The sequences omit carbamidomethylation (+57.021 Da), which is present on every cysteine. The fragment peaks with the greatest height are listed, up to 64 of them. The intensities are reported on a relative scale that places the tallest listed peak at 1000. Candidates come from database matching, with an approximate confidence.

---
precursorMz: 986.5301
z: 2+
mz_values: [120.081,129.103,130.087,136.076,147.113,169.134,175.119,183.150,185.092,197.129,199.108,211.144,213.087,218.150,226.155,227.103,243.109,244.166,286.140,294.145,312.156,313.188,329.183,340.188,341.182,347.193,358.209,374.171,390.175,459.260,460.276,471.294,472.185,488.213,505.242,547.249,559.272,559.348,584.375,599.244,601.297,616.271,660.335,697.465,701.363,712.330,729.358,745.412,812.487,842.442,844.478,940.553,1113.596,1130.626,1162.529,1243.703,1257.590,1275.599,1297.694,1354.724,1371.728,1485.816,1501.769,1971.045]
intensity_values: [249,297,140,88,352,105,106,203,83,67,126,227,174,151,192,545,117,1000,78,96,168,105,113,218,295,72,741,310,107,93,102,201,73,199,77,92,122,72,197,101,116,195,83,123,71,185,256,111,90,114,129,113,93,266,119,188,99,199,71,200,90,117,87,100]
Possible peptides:
1) IPEFNQLW[Trp->Kynurenin]QDILINPK | 90%
Elemental formula: C92H142N22O26 | Calculated monoisotopic mass: 1971.0466 Da | Mass error: -0.5 ppm | Bond coverage: 14 of 15 | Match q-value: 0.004
Fragment ions:
- y2, 244.166
- y3, 358.209
- PE internal, 227.103
- y1, 147.113
- PEF internal, 374.171
- y1-H2O, 129.103
- y3-NH3, 341.182
- y9, 1130.626
- b6, 729.358
- imm F, 120.081
- b2, 211.144
- b3, 340.188
- a2, 183.150
- y4, 471.294
- y11-NH3, 1354.724
- PEFN internal, 488.213
- b10, 1275.599
- y5, 584.375
- PEFNQ internal, 616.271
- y2-H2O, 226.155
- y10, 1243.703
- b6-NH3, 712.330
- y1-NH3, 130.087
- PE-CO internal, 199.108
- y6, 697.465
- y12, 1485.816
- NQ internal, 243.109
- b5, 601.297
- b7, 842.442
- y8, 940.553
- FNQ internal, 390.175
- b10-H2O, 1257.590
- y9-NH3, 1113.596
- LW[Trp->Kynurenin]QD internal, 547.249
- y7, 812.487
- b12, 1501.769
- a6, 701.363

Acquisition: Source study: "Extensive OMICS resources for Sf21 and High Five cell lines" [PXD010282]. Species listed for the study: Spodoptera frugiperda and Trichoplusia ni. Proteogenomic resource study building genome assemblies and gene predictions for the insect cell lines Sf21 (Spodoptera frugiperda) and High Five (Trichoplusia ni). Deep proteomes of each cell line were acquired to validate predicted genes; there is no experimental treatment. Sample details: strain: Sf21; material: cells; extract: tryptic peptides, high pH reversed-phase prefractionated; method: MaxQuant Andromeda peak list, HCD FTMS. Digestion was done with trypsin. Multiply charged fragments may be listed at their singly charged m/z, since the data were charge-deconvoluted.